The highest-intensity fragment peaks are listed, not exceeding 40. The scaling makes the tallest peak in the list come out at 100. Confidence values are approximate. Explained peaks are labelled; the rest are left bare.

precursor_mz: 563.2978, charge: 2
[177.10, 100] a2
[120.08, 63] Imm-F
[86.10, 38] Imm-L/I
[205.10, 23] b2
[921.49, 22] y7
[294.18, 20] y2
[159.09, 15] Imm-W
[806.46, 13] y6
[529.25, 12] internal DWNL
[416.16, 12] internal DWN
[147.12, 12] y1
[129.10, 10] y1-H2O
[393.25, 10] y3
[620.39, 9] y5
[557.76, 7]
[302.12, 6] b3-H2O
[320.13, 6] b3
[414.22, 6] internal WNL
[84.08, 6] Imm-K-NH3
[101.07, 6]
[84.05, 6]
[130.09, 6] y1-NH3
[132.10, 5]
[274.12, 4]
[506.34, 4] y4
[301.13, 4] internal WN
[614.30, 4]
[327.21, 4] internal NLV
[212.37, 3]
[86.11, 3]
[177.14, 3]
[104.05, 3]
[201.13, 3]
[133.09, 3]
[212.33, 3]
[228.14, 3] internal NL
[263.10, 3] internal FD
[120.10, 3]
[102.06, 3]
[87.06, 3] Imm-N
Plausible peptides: {"GFDWNLVFK": "very strong"}
Modified residues: none | Precursor mass error: +13.8 ppm | Backbone bonds with an ion: 7 of 8 | Protein match: Polypeptide N-acetylgalactosaminyltransferase 2 (GALNT2, Q10471) | Location: 273-281 | Taxon: Homo sapiens

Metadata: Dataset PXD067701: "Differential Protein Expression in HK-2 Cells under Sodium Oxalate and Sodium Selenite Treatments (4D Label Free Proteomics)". Species of origin: Homo sapiens. Urea lysis, FASP trypsin digestion; nanoLC (EASY nLC 1200, 30 cm C18, 150 min gradient) on Q Exactive HF-X, data-dependent acquisition, HCD top 60. Recorded for this sample: strain: HK-2; material: cells. Proteolytic enzyme: trypsin. MS2 fragmentation method: HCD.